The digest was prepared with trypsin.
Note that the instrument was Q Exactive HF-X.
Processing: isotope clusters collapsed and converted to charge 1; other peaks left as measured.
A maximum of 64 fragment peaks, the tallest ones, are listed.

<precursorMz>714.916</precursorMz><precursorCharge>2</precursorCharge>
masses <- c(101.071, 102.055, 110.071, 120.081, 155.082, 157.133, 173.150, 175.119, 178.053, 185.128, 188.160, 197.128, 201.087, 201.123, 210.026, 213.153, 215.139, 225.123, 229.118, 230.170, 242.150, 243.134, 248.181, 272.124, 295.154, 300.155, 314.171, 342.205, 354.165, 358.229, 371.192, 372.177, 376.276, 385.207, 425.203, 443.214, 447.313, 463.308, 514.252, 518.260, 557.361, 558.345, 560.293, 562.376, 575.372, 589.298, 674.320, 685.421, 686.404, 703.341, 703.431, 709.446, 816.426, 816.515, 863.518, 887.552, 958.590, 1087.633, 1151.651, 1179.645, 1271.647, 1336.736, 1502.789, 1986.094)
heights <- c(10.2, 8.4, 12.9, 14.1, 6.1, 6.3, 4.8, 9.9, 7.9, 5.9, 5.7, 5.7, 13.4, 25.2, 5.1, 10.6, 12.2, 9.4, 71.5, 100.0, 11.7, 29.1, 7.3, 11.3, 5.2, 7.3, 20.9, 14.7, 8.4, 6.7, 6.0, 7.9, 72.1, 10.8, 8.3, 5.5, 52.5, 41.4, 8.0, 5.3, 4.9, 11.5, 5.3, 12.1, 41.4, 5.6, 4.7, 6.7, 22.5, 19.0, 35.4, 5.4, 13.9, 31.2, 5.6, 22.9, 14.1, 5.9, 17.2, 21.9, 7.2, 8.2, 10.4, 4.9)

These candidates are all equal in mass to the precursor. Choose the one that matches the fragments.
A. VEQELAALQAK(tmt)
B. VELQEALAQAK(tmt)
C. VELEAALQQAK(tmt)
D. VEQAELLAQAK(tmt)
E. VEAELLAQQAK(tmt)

Answer C: VELEAALQQAK(tmt).

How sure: confident, 99%
Interpreted peaks: 101.071 immonium Q, 102.055 immonium E, 157.133 AL-CO internal, 185.128 AL internal, 201.087 EA internal, 201.123 a2+, 215.139 EL-CO internal, 225.123 EL-H2O internal, 229.118 b2+, 230.170 tag ion, 242.150 LQ internal, 243.134 EL internal, 272.124 EAA internal, 314.171 LEA internal, 342.205 b3+, 354.165 ELE-H2O internal, 372.177 ELE internal, 376.276 y1+, 385.207 LEAA internal, 443.214 ELEA internal, 447.313 y2+, 557.361 y3-H2O+, 558.345 y3-NH3+, 575.372 y3+, 685.421 y4-H2O+, 686.404 y4-NH3+, 703.431 y4+, 816.515 y5+, 887.552 y6+, 958.590 y7+, 1087.633 y8+